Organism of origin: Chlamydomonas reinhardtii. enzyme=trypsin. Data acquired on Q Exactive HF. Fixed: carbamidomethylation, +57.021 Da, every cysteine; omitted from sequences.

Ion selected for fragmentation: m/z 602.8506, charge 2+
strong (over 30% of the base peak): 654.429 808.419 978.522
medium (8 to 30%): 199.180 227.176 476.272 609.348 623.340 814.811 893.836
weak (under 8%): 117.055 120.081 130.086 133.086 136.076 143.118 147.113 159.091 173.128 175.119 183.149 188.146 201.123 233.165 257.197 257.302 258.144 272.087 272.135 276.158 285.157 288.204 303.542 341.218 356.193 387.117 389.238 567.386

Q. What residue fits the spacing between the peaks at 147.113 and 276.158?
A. Taking the difference yields 129.045, in agreement with glutamate (E), residue mass 129.043.

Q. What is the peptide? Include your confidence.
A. LLGINAFSLEK
Reliability: high, 99%

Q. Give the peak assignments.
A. [(120.081, "imm F"), (130.086, "y1-NH3"), (147.113, "y1"), (173.128, "internal-SL-CO"), (199.180, "a2"), (201.123, "internal-SL"), (227.176, "b2"), (258.144, "y2-H2O"), (276.158, "y2"), (285.157, "internal-GIN"), (356.193, "internal-GINA"), (389.238, "y3"), (476.272, "y4"), (623.340, "y5"), (808.419, "y7"), (978.522, "y9")]

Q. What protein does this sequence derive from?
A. CobW C-terminal domain-containing protein (CHLRE_05g234652v5, A0A2K3DSM1), residues 206 to 216.

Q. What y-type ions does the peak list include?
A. y1, y2, y3, y4, y5, y7 and y9.

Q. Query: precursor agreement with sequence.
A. Taking 602.8504 as the calculated m/z, the error equals +0.3 ppm.

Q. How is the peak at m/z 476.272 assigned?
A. m/z 476.272 is labelled y4, which refers to the last 4 residues (SLEK), charge 1+.